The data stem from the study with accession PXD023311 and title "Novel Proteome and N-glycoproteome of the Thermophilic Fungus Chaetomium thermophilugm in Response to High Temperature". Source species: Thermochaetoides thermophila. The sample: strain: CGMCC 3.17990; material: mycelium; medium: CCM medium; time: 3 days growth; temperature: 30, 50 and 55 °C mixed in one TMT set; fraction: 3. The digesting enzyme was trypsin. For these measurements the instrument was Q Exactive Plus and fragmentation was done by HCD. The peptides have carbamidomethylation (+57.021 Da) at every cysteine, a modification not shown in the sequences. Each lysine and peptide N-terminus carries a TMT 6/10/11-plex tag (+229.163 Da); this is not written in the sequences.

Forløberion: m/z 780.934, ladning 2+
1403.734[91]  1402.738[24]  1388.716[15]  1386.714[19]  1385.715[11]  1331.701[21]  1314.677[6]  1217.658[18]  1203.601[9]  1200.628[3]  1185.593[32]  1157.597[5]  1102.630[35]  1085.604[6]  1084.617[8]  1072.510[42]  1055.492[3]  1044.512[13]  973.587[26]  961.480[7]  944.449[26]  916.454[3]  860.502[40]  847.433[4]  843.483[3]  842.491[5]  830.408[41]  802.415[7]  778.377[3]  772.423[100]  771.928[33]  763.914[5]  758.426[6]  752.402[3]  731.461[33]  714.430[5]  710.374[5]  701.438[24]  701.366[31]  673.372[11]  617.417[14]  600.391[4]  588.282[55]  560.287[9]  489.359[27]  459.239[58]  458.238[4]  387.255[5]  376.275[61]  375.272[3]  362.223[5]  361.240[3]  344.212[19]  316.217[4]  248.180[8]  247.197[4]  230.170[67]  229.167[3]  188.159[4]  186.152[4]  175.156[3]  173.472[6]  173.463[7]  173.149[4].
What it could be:
  NDEIENQLK | near certain
Mods: only the fixed ones
Chemical formula: C61[13C]8H115N15[15N]2O23
Intensity explained: 73%
Cleavages seen: 8 of 8
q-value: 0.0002
Neutral mass: 1559.853 Da
Residues whose order the peaks leave open: none
Fragment assignments: y1 = 376.275, y2 = 489.359, y3 = 617.417, y4 = 731.461, y5 = 860.502, y6 = 973.587, y7 = 1102.630, y8 = 1217.658, b1 = 344.212, b2 = 459.239, b3 = 588.282, b4 = 701.366, b5 = 830.408, b6 = 944.449, b7 = 1072.510, b8 = 1185.593, y3-NH3 = 600.391, y4-NH3 = 714.430, y5-H2O = 842.491, y5-NH3 = 843.483, y7-H2O = 1084.617, y7-NH3 = 1085.604, y8-NH3 = 1200.628, b7-NH3 = 1055.492, a1 = 316.217, a3 = 560.287, a4 = 673.372, a5 = 802.415, a6 = 916.454, a7 = 1044.512, a8 = 1157.597, p-H2O++ = 771.928, p-NH3++ = 772.423, tag ion = 230.170